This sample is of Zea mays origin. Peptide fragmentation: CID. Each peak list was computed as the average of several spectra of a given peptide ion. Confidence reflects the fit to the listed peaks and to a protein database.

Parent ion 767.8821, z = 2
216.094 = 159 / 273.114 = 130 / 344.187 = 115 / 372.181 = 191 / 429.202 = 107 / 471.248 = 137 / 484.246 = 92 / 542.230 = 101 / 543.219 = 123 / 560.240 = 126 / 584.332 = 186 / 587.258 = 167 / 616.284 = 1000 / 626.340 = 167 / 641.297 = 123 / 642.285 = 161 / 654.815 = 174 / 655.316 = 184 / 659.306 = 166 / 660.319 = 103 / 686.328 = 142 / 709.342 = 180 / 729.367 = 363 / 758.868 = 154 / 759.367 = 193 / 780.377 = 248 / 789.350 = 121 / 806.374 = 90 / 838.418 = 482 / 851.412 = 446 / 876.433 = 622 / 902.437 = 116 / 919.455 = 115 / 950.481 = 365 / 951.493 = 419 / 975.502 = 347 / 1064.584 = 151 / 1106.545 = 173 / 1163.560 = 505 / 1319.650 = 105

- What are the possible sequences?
  NTGVGMVFLPQDEK
Posterior probability: 99%

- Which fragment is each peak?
  616.284 (y5+) | 729.367 (y6+) | 876.433 (y7+) | 975.502 (y8+) | 1106.545 (y9+) | 1163.560 (y10+) | 1319.650 (y12+) | 660.319 (y12++) | 216.094 (b2+) | 273.114 (b3+) | 372.181 (b4+) | 429.202 (b5+) | 560.240 (b6+) | 659.306 (b7+) | 806.374 (b8+) | 919.455 (b9+) | 542.230 (b6-H2O+) | 543.219 (b6-NH3+) | 641.297 (b7-H2O+) | 642.285 (b7-NH3+) | 789.350 (b8-NH3+) | 902.437 (b9-NH3+) | 344.187 (a4+) | 758.868 (parent-H2O++) | 759.367 (parent-NH3++)

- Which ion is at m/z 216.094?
  mz=216.094; ion=b2+; description=the first 2 residues (NT), charge 1+

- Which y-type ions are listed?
  y5, y6, y7, y8, y9, y10 and y12.

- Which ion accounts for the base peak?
  The peak at m/z 616.284 is the ion y5+, which here means the last 5 residues (PQDEK), charge 1+.

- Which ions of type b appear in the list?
  b2, b3, b4, b5, b6, b7, b8 and b9.